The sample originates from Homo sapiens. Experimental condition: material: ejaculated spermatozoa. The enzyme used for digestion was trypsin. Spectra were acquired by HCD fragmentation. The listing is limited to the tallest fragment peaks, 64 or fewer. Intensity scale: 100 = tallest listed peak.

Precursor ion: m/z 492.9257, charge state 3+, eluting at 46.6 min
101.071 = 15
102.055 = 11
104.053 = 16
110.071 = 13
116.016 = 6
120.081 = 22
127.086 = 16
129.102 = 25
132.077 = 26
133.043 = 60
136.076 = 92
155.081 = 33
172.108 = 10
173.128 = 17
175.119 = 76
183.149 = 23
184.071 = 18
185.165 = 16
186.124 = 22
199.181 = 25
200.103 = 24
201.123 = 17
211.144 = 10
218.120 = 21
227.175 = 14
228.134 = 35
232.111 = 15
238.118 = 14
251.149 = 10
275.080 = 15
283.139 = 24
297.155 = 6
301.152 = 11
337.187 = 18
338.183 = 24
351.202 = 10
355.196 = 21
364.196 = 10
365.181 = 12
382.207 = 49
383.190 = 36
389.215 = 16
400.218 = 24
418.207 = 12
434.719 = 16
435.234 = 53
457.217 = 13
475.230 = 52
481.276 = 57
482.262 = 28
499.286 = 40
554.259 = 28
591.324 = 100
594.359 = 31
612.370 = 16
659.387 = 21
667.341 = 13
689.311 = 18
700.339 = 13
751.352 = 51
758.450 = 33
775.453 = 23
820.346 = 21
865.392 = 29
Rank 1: QATVVLNC[+57.0215]VGPYR
Conf.: 0.99
Close rivals: none
Share of listed intensity explained: 66% | Cleavages seen: 10 of 12 | Protein match: Saccharopine dehydrogenase-like oxidoreductase (SCCPDH, Q8NBX0) | Protein's organism: Homo sapiens
Peak annotations:
101.071 = 15 <a1>
102.055 = 11 <unassigned>
104.053 = 16 <unassigned>
110.071 = 13 <unassigned>
116.016 = 6 <unassigned>
120.081 = 22 <unassigned>
127.086 = 16 <GP-CO internal>
129.102 = 25 <unassigned>
132.077 = 26 <unassigned>
133.043 = 60 <imm. C(cam)>
136.076 = 92 <imm. Y>
155.081 = 33 <GP internal>
172.108 = 10 <a2>
173.128 = 17 <TV-CO internal>
175.119 = 76 <y1>
183.149 = 23 <unassigned>
184.071 = 18 <unassigned>
185.165 = 16 <unassigned>
186.124 = 22 <unassigned>
199.181 = 25 <unassigned>
200.103 = 24 <b2>
201.123 = 17 <TV internal>
211.144 = 10 <unassigned>
218.120 = 21 <y3^2+>
227.175 = 14 <unassigned>
228.134 = 35 <LN internal>
232.111 = 15 <unassigned>
238.118 = 14 <y4-NH3^2+>
251.149 = 10 <unassigned>
275.080 = 15 <NC[+57.0215] internal>
283.139 = 24 <b3-H2O>
297.155 = 6 <unassigned>
301.152 = 11 <b3>
337.187 = 18 <unassigned>
338.183 = 24 <y2>
351.202 = 10 <unassigned>
355.196 = 21 <unassigned>
364.196 = 10 <unassigned>
365.181 = 12 <unassigned>
382.207 = 49 <b4-H2O>
383.190 = 36 <b4-NH3>
389.215 = 16 <unassigned>
400.218 = 24 <b4>
418.207 = 12 <y3-NH3>
434.719 = 16 <unassigned>
435.234 = 53 <y3>
457.217 = 13 <unassigned>
475.230 = 52 <y4-NH3>
481.276 = 57 <b5-H2O>
482.262 = 28 <b5-NH3>
499.286 = 40 <b5>
554.259 = 28 <unassigned>
591.324 = 100 <y5>
594.359 = 31 <b6-H2O>
612.370 = 16 <b6>
659.387 = 21 <unassigned>
667.341 = 13 <unassigned>
689.311 = 18 <unassigned>
700.339 = 13 <unassigned>
751.352 = 51 <y6>
758.450 = 33 <unassigned>
775.453 = 23 <unassigned>
820.346 = 21 <unassigned>
865.392 = 29 <y7>